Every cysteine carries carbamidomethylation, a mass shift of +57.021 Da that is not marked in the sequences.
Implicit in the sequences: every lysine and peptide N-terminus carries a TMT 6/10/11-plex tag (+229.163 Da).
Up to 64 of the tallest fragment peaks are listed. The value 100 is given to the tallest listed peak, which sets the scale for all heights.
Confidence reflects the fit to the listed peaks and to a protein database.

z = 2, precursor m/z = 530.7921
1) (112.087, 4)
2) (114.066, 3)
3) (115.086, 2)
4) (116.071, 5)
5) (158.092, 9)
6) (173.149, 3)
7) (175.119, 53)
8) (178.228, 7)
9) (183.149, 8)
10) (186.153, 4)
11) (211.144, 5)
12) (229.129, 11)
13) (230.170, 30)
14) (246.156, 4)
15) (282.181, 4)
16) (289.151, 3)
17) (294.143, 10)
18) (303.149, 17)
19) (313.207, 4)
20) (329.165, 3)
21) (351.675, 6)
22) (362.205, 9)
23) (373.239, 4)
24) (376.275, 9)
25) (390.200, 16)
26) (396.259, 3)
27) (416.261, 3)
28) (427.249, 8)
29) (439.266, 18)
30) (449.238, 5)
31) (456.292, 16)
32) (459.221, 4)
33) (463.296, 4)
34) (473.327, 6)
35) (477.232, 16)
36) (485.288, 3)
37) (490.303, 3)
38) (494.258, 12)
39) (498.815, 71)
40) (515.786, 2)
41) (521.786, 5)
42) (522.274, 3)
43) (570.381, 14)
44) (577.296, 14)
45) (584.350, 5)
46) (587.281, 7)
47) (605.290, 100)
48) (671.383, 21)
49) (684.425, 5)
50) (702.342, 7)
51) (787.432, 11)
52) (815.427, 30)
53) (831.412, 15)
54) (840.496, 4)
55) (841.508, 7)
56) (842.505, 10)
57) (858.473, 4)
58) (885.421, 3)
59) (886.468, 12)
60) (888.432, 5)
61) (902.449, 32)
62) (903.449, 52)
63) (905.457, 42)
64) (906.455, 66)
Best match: CSQPLAR
Certainty: 99%
Modifications: only the fixed ones | Elemental formula: C41[13C]4H78N13[15N]O13S | Precursor error: -0.1 ppm | Intensity explained: 49% | Bond coverage: 6 of 6 | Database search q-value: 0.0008 | Species: Rattus norvegicus | Residues whose order the peaks leave open: none
Fragment assignments:
605.290 → b(3)
175.119 → y(1)
815.427 → b(5)
230.170 → tag ion
671.383 → y(6)
439.266 → y(4)-NH3
390.200 → b(1)
456.292 → y(4)
477.232 → b(2)
577.296 → a(3)
886.468 → b(6)
787.432 → a(5)
229.129 → y(2)-NH3
362.205 → a(1)
158.092 → y(1)-NH3
183.149 → internal PL-CO
587.281 → b(3)-H2O
702.342 → b(4)
584.350 → y(5)
211.144 → internal PL
449.238 → a(2)
521.786 → p-H2O++
858.473 → a(6)
282.181 → internal PLA
112.087 → Imm-R-NH3
246.156 → y(2)
459.221 → b(2)-H2O
522.274 → p-NH3++

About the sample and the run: The sample analysed here came from Rattus norvegicus. Digestion protease: trypsin. Instrument: Q Exactive, HCD.